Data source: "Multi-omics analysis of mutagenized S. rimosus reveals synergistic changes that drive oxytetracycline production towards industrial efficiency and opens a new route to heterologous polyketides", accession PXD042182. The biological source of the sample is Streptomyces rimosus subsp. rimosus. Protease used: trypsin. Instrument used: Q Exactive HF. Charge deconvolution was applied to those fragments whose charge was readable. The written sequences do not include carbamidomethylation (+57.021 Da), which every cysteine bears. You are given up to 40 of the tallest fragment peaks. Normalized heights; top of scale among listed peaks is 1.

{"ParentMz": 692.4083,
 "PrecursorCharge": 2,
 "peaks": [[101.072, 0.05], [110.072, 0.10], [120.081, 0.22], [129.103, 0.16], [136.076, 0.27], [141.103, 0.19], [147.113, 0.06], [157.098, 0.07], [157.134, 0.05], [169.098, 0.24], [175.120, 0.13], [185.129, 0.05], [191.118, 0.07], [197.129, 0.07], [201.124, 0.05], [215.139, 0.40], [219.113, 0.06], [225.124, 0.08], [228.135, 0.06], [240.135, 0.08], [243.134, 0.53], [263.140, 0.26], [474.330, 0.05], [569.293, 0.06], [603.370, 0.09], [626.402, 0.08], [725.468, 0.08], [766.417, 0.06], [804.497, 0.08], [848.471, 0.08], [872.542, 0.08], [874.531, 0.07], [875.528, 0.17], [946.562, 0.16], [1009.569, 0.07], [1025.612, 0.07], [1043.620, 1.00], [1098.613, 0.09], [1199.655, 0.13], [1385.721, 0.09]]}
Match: ELVPAATVELTLK (90%)
PTMs: none | Chemical formula: C63H110N14O20 | Calculated mass: 1382.8021 Da | Matched intensity: 28% | Cleavages seen: 5 of 12 | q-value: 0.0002 | Observed mass: 1382.802 Da | Stretches of unproven order: E1-L2, V3-A5, A6-V8, L10-L12
What each peak is: y1-H2O+ (129.10); y1+ (147.11); a2+ (215.14); b2-H2O+ (225.12); internal PAA (240.14); b2+ (243.13); y4+ (474.33); internal PAATVE (569.29); y5+ (603.37); y8+ (874.53)